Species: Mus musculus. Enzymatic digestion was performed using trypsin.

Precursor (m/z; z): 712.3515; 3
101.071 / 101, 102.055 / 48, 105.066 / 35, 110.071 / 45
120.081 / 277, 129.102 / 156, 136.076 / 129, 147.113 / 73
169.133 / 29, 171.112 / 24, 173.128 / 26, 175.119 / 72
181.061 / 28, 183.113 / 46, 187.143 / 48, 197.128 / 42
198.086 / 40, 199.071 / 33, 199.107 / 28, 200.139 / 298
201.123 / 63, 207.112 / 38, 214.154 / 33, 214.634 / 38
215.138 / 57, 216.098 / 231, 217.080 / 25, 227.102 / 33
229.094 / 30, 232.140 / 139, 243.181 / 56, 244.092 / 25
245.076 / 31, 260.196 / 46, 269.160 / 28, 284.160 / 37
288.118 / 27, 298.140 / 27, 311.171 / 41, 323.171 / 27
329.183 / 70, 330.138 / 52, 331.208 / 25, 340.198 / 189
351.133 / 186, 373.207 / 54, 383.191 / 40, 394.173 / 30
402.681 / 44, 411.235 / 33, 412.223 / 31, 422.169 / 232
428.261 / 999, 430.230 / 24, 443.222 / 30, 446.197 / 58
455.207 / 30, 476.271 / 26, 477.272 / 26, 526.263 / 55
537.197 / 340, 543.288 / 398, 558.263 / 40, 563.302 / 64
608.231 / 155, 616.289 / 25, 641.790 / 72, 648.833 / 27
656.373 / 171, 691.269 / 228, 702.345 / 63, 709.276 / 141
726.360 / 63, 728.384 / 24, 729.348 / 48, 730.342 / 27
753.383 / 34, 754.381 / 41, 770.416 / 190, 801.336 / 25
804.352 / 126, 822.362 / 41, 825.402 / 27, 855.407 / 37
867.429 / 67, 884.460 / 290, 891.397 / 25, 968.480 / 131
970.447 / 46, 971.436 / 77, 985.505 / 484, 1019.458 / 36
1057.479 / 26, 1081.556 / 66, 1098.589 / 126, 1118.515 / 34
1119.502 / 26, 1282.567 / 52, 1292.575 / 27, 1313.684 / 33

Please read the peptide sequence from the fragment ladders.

From precursor m/z 712.3515 and charge 3+, the neutral mass comes to 2134.033 Da.

Series: y; read from: C-terminus; start: water plus a proton (19.018):
y1 175.119: +156.101 = R
y2 232.140: +57.021 = G
y3 331.208: +99.068 = V
y4 428.261: +97.053 = P
y5 543.288: +115.027 = D
y6 656.373: +113.085 = L/I
y7 770.416: +114.043 = N
y8 884.460: +114.044 = N
y9 985.505: +101.045 = T
y10 1098.589: +113.084 = L/I
y12 1313.684: +215.095 = a gap (could be N + T, or Q + S, in either order)
MH+ - last y ion: 821.36 = an open gap

Stepping through the b ions from the N-terminus, beginning from a proton (1.007):
b2 200.139: +199.132 = a gap (could be A + K, in either order)
b3 351.133: +150.994 = C(+47.98)
b4 422.169: +71.036 = A
b5 537.197: +115.028 = D
b6 608.231: +71.034 = A
b7 709.276: +101.045 = T
b8 822.362: +113.086 = L/I

The steps fix <199.132>C[+47.9847]ADATL<215.095>LTNNLDPVGR, where a mass stands for residues that they leave open. Each L may be isoleucine.

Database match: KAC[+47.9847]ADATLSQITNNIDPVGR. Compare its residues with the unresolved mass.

KA accounts for the 199.132 gap (calc. 199.132).
SQ accounts for the 215.095 gap (calc. 215.091).
Calculated mass 2134.032 Da; observed 2134.033 Da.

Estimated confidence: 90%
Assignments: y1+ 175.119, y2+ 232.140, y3+ 331.208, y4+ 428.261, y4++ 214.634, y5+ 543.288, y6+ 656.373, y7+ 770.416, y8+ 884.460, y9+ 985.505, y10+ 1098.589, y12+ 1313.684, b2+ 200.139, b3+ 351.133, b4+ 422.169, b5+ 537.197, b6+ 608.231, b7+ 709.276, b8+ 822.362, b9++ 455.207, y4-NH3+ 411.235, y5-NH3+ 526.263, y7-NH3+ 753.383, y8-NH3+ 867.429, y9-NH3+ 968.480, y10-NH3+ 1081.556, y12-NH3++ 648.833, b2-NH3+ 183.113, b7-H2O+ 691.269, b8-H2O+ 804.352, b8-H2O++ 402.681, b9-H2O++ 446.197, a4+ 394.173, int(PV-CO) 169.133, int(LS-CO) 173.128, int(TL-CO) 187.143, int(PV) 197.128, int(SQ-H2O) 198.086, int(LS) 201.123, int(TL) 215.138, int(SQ) 216.098, int(NN) 229.094, int(DAT) 288.118, int(LSQ-H2O) 311.171, int(LSQ) 329.183, int(TNN) 330.138, int(ATLS) 373.207, int(TLSQ) 430.230, int(ITNN) 443.222, immonium Q 101.071